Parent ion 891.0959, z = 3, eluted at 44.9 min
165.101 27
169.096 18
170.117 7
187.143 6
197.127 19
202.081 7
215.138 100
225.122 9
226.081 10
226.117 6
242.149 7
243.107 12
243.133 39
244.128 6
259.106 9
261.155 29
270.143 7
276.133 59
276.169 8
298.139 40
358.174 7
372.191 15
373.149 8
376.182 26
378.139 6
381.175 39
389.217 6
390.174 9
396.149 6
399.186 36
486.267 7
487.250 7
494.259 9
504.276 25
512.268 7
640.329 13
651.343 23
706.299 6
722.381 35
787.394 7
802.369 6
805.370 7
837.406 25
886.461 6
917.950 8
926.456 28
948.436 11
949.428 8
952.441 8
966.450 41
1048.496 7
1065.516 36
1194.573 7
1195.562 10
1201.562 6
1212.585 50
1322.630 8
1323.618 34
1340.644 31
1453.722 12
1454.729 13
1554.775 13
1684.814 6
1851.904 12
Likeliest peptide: EIFQNSTPAETIQFVEDAFKDNK
How sure: 0.99
Could also be: n/a
Modifications: none
Molecular formula: C119H179N29O41
Calculated mass: 2670.2813 Da
Precursor mass error: -5.8 ppm
Explained intensity: 82%
Backbone bonds with an ion: 14 of 22
Taxon: Flavobacterium johnsoniae
Neutral mass: 2670.266 Da
Residues the ladder does not order: E1-I2, F3-T7, P8-E10, N22-K23
Fragment annotation: internal-PA (169.096); internal-NS (202.081); a2 (215.138); b2-H2O (225.122); internal-IQ (242.149); internal-QN (243.107); b2 (243.133); y2-NH3 (244.128); y2 (261.155); internal-TPA (270.143); internal-FQ (276.133); internal-FK (276.169); internal-PAE (298.139); y3-H2O (358.174); b3-H2O (372.191); y3 (376.182); internal-IFQ (389.217); internal-FQN (390.174); internal-TPAE (399.186); y4-H2O (486.267); y4-NH3 (487.250); y4 (504.276); internal-PAETI (512.268); internal-PAETIQ (640.329); y5 (651.343); y6 (722.381); b7-H2O (802.369); y7 (837.406); y16-NH3²⁺ (917.950); y16²⁺ (926.456); y8-H2O (948.436); y8-NH3 (949.428); y8 (966.450); y9-NH3 (1048.496); y9 (1065.516); y10-H2O (1194.573); y10-NH3 (1195.562); y10 (1212.585); y11-H2O (1322.630); y11-NH3 (1323.618); y11 (1340.644); y12 (1453.722); y12 13C (1454.729); y13 (1554.775); y16 (1851.904)

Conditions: The sample derives from Flavobacterium johnsoniae UW101. Sample details: strain: UW101; material: soluble fraction; extract: SDS-PAGE gel bands, trypsin digest. The proteins were cleaved with trypsin. Analysis was carried out on Orbitrap Fusion Lumos.